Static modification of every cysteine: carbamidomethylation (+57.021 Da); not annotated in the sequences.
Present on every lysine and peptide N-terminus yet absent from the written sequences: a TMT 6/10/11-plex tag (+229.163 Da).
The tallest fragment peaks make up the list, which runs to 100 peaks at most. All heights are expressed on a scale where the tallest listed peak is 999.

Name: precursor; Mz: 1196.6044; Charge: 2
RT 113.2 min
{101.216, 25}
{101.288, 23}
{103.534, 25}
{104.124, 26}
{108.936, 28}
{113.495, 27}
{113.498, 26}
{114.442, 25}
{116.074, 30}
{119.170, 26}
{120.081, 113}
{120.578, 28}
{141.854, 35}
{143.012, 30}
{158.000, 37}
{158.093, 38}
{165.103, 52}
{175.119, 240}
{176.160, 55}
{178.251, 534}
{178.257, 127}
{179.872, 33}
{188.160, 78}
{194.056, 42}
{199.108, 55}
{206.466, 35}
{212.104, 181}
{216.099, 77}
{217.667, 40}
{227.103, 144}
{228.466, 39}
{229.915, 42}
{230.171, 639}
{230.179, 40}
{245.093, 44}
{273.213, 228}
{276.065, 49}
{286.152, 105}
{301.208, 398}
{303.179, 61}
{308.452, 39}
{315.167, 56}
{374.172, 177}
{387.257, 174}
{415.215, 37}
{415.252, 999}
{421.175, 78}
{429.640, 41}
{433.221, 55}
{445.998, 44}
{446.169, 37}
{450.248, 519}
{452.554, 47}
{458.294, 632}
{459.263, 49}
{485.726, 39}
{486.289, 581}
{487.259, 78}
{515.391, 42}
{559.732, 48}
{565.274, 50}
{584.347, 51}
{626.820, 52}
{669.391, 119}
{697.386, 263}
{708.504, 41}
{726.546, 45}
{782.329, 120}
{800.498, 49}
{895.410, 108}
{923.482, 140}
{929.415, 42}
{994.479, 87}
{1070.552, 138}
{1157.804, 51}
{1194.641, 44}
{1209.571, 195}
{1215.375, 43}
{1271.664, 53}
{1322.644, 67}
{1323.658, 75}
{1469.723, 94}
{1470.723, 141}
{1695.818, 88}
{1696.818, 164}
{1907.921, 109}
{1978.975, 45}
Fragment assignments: 175.119 y1 +R; 303.179 y2 +Q; 450.248 y3 +F; 565.274 y4 +D; 782.329 y6 +GC; 895.410 y7 +L; 994.479 y8 +V; 1209.571 y10 +SQ; 1469.723 y12 +FL; 1695.818 y14 +PE; 301.208 b1 +A; 415.252 b2 +N; 486.289 b3 +A; 697.386 b5 +PN; 923.482 b7 +PE; 1070.552 b8 +F; 158.093 y1-NH3; 286.152 y2-NH3; 433.221 y3-NH3; 273.213 a1; 387.257 a2; 458.294 a3; 669.391 a5; 199.108 internal PE-CO; 212.104 internal PN; 216.099 internal SQ; 227.103 internal PE; 276.065 internal CD; 315.167 internal SQV; 374.172 internal PEF; 446.169 internal LGCD; 487.259 internal PEFL; 120.081 immonium F; 230.171 whole tag; 1470.723 y12 isotope; 1696.818 y14 isotope
Peptide call: ANAPNPEFLSQVLGCDFQR
ID confidence: 0.99
Also possible: none close
Modified residues: only the fixed ones | Elemental formula: C102[13C]4H163N28[15N]O32S | Theoretical neutral mass: 2391.1844 Da | Precursor error: +4.1 ppm | Share of listed intensity explained: 73% | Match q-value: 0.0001 | Protein match: DUF4317 family protein (Dhaf_2494, B8FUA8) | Protein positions: 219-237 | Species: Desulfitobacterium hafniense | Measured neutral mass: 2391.194 Da | Residues whose order the peaks leave open: P4-N5, P6-E7, S10-Q11, G14-C15

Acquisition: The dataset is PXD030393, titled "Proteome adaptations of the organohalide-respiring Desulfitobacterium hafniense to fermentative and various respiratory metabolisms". Organism: Desulfitobacterium hafniense DCB-2. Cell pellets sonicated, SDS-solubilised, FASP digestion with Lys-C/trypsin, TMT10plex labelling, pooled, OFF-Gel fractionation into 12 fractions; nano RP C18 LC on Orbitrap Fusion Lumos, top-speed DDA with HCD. The sample: strain: DCB-2; material: cells; extract: OFF-Gel peptide fraction; fraction: 01. For digestion, trypsin was used. MS/MS on Orbitrap Fusion Lumos, fragmentation by HCD.